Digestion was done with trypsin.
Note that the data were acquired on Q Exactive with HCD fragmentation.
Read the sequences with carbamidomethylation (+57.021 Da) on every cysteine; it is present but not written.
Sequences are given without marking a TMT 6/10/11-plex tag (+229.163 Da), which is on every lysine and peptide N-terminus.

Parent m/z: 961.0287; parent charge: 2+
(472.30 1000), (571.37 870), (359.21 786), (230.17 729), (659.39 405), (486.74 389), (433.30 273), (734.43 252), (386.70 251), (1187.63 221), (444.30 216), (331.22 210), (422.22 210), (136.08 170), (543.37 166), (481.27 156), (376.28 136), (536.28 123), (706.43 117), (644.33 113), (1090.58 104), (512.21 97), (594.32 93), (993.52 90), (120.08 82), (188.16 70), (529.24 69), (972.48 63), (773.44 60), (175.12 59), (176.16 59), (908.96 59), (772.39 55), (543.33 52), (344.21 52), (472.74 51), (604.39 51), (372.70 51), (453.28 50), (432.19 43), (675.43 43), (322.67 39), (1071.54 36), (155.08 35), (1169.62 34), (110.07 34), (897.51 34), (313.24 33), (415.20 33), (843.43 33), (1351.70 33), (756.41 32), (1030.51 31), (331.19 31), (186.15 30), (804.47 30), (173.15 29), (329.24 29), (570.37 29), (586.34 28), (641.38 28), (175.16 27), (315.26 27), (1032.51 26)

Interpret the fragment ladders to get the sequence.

With m/z 961.0287 and charge 2+, the precursor has a neutral mass of 1920.043 Da.

y-ion series, C-terminus onward, starting at 19.018 (water plus a proton):
y1 376.28: +357.26 = K(+229.16)
y2 433.30: +57.02 = G
y4 659.39: +226.09 = maybe E + P; order not shown
y5 773.44: +114.05 = N
y7 993.52: +220.08 = maybe G + Y; order not shown
y8 1090.58: +97.06 = P
y9 1187.63: +97.05 = P
Step from the last y ion to MH+: 733.42 = an open gap

b ladder from the N-terminus, baseline proton = 1.007:
b1 359.21: +358.20 = E with the terminal +229.16
b2 472.30: +113.09 = L/I
b3 571.37: +99.07 = V
b4 734.43: +163.06 = Y

These steps get as far as ELVYPP[gap 220.08]N[gap 226.09]GK, leaving the gaps open. Each L may be isoleucine.

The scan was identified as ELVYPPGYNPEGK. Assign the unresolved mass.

The gap of 220.08 is GY, calculated 220.085.
The gap of 226.09 is PE, calculated 226.095.
Its calculated mass is 1920.040 Da, and the precursor gives 1920.043.

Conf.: 99%
Matched peaks:
  376.28 y1
  433.30 y2
  659.39 y4
  773.44 y5
  993.52 y7
  1090.58 y8
  1187.63 y9
  594.32 y9++
  359.21 b1
  472.30 b2
  571.37 b3
  734.43 b4
  641.38 y4-H2O
  756.41 y5-NH3
  1169.62 y9-H2O
  331.22 a1
  444.30 a2
  543.37 a3
  706.43 a4
  155.08 internal-PG
  415.20 internal-YPPG
  432.19 internal-PGYN
  529.24 internal-PPGYN
  136.08 imm Y
  230.17 tag ion